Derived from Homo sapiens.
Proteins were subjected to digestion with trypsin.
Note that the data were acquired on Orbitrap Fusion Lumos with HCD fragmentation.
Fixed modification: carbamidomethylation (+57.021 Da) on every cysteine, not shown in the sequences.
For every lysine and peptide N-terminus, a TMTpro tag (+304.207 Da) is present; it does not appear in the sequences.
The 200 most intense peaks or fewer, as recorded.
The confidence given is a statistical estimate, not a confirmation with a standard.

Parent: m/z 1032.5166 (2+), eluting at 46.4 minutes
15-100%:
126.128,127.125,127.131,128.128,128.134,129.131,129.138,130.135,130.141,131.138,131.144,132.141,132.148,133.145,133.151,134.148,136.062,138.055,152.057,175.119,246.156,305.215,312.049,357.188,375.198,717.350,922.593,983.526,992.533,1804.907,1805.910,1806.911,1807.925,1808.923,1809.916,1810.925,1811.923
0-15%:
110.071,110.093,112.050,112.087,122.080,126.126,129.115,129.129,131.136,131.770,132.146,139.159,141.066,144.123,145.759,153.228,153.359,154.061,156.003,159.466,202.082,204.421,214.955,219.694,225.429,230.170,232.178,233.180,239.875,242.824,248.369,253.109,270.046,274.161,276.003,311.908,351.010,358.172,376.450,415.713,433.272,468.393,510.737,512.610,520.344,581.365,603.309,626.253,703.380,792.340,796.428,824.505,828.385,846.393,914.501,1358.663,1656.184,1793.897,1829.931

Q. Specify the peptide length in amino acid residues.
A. A total of 12 residues.

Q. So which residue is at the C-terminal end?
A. Arginine, symbol R.

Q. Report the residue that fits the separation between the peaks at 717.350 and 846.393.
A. A difference of 129.043 is observed; it matches glutamate (E), residue mass 129.043.

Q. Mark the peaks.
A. [(131.138, "reporter"), (134.148, "reporter"), (983.526, "parent-H3PO4²⁺"), (133.151, "reporter"), (127.131, "reporter"), (126.128, "reporter"), (132.148, "reporter"), (133.145, "reporter"), (132.141, "reporter"), (128.128, "reporter"), (375.198, "y3"), (129.138, "reporter"), (128.134, "reporter"), (129.131, "reporter"), (127.125, "reporter"), (130.135, "reporter"), (246.156, "y2"), (131.144, "reporter"), (130.141, "reporter"), (175.119, "y1"), (305.215, "intact tag"), (717.350, "y6"), (357.188, "y3-H2O"), (922.593, "b3"), (846.393, "y7"), (433.272, "b1"), (603.309, "y5"), (828.385, "y7-H2O"), (796.428, "b9-H3PO4²⁺"), (358.172, "y3-NH3"), (131.136, "reporter"), (129.129, "reporter"), (126.126, "reporter"), (129.115, "imm(R)"), (112.087, "imm(R-NH3)"), (132.146, "reporter")]

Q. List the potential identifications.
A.
1. QKGS(ph)EENLDEAR: 99%

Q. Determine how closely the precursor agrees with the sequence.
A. Since the calculated m/z is 1032.5164, the error works out to +0.2 ppm.

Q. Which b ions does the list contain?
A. b1 and b3.

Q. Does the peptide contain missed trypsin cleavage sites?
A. 1, after K2.